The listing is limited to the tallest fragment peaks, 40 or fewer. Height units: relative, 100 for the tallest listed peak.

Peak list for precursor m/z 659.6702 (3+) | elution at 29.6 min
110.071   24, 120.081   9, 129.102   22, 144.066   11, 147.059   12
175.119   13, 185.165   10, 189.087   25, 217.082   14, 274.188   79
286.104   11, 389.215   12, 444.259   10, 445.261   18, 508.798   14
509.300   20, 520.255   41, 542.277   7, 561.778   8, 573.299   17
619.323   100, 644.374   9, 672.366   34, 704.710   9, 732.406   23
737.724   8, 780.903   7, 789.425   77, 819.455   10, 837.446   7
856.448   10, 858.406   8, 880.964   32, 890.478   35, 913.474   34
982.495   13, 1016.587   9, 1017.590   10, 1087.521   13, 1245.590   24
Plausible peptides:
#1 DTSLRVPSGC(pam)TGIVMDVR [90%]
PTMs: propionamide on C10 | Molecular formula: C81H141N25O28S2 | Observed mass: 1975.989 Da | Residues the ladder does not order: D1-T2, P7-S8
Explained peaks:
y1: 175.119
a2: 189.087
b2: 217.082
y2: 274.188
b3-H2O: 286.104
y3: 389.215
y4: 520.255
b5: 573.299
y5: 619.323
a6: 644.374
b6: 672.366
y6: 732.406
y14^2+: 780.903
y7: 789.425
y15^2+: 837.446
b8: 856.448
y16^2+: 880.964
y8: 890.478
b9: 913.474
b10: 1087.521
b12: 1245.590

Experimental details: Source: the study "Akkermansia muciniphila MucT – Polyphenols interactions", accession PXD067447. Derived from Akkermansia muciniphila ATCC BAA-835. The study examines how the gut bacterium Akkermansia muciniphila MucT adapts at the proteome level to dietary proanthocyanidins, with attention to iron acquisition and xenosiderophore uptake. Cultures were grown in basal medium with cranberry PACs, grape skin PACs, urolithin A or a vehicle control, in triplicate, and harvested after 12 and 21 hours. Sample details: strain: MucT (ATCC BAA-835); material: cells; medium: basal medium; treatment: vehicle control; time: 21 h. The digestion used trypsin. Instrument = Orbitrap Exploris 480; fragmentation = HCD.